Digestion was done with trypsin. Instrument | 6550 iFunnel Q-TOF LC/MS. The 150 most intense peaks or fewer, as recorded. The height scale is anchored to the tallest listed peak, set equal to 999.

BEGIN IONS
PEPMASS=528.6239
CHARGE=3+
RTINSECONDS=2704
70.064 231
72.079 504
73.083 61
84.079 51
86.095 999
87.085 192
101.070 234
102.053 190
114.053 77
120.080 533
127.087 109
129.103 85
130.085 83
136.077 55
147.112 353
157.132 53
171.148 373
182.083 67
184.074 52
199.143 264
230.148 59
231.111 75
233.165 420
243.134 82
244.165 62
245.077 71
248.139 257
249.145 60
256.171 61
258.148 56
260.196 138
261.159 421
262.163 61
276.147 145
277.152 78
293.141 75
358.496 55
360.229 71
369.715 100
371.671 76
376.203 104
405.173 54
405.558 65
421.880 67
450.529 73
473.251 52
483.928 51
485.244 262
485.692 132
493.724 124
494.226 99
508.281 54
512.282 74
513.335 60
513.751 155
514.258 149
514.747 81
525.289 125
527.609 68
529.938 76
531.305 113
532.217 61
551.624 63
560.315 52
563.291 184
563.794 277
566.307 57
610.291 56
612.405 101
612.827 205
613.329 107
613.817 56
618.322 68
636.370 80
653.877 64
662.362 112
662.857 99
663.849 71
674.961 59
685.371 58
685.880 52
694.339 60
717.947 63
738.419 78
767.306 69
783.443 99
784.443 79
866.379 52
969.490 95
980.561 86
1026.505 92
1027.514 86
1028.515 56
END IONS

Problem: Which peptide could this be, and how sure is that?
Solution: LFVVVGPC(+57.02)SIHDIK (99%)

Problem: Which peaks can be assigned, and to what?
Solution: 86.095 [imm L/I]; 120.080 [imm F]; 72.079 [imm V]; 261.159 [b2]; 233.165 [a2]; 171.148 [internal VV-CO]; 147.112 [y1]; 199.143 [internal VV]; 485.244 [y8^2]; 70.064 [imm P]; 612.827 [y11^2]; 563.291 [y10^2]; 513.751 [y9^2]; 260.196 [y2]; 662.362 [y12^2]; 613.329 [y11^2 13C]; 969.490 [y8]; 1026.505 [y9]; 1027.514 [y9 13C]; 129.103 [y1-H2O]; 130.085 [y1-NH3]; 512.282 [y4]; 360.229 [b3]; 262.163 [b2 13C]; 73.083 [imm V 13C]; 1028.515 [y9 13C2]; 84.079 [imm K-NH3]

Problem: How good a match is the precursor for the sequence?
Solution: The expected m/z is 528.6253, making the error -2.7 ppm.

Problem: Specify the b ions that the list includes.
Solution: b2 and b3.

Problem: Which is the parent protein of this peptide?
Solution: Phospho-2-dehydro-3-deoxyheptonate aldolase (HU747_13745, A0ABR6V852), residues 55 to 68 (not unique: other genes encoding it, 1).

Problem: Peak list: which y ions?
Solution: y1, y2, y4, y8, y9, y10, y11 and y12.